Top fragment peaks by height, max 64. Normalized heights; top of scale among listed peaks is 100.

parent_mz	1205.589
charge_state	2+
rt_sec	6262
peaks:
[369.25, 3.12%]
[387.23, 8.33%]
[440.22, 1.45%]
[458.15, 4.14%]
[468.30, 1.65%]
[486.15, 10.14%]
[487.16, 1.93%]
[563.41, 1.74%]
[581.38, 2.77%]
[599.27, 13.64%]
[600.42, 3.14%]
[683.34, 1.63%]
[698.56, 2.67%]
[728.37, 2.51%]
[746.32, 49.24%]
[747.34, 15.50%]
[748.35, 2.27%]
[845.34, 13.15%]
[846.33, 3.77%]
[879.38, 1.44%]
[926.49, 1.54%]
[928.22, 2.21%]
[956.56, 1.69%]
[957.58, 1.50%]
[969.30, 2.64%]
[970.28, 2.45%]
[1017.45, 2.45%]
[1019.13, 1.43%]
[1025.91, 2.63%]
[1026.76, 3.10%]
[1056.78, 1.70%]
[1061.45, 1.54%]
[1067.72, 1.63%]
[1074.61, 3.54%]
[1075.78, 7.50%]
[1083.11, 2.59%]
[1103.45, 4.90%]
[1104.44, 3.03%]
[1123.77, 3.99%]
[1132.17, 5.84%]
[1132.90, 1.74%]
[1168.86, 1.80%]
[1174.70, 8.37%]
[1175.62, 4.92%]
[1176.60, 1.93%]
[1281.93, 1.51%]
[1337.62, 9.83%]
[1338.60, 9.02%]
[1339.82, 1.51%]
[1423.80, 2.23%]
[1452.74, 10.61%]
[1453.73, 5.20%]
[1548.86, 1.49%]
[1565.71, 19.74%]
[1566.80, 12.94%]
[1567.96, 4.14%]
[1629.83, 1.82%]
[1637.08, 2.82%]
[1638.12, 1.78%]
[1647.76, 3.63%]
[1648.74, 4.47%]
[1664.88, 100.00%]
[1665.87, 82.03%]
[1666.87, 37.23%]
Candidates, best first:
1. LQRGLNNC[Carbamidomethyl]FAYDIVPSSDVIE (confidence 99%)
Modifications: carbamidomethylation on C8
Organism: Schizosaccharomyces pombe
Measured neutral mass: 2409.163 Da
Residues the ladder does not order: L1-F9, P15-D18, V19-I20
Peaks accounted for:
y4-NH3	458.15
y7-H2O	728.37
y7	746.32
y7 13C	747.34
y8	845.34
y8 13C	846.33
b18(2+)	1025.91
b9	1103.45
b9 13C	1104.44
b20(2+)	1132.17
b10	1174.70
b10 13C	1175.62
b11	1337.62
b11 13C	1338.60
b12	1452.74
b12 13C	1453.73
b13	1565.71
b13 13C	1566.80
b14-NH3	1647.76
b14-NH3 13C	1648.74
b14	1664.88
b14 13C	1665.87

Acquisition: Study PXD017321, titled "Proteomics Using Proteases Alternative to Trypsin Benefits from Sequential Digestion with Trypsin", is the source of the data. The sample analysed here came from Schizosaccharomyces pombe OY26. The sample: strain: oy26; material: whole cell lysate; extract: in-gel digest with GluC. Proteins were cut into peptides with Glu-C. Mass spectrometer: LTQ Orbitrap Elite. Fragmentation method: CID. Fragment masses are of low resolution, good to about 0.5 m/z.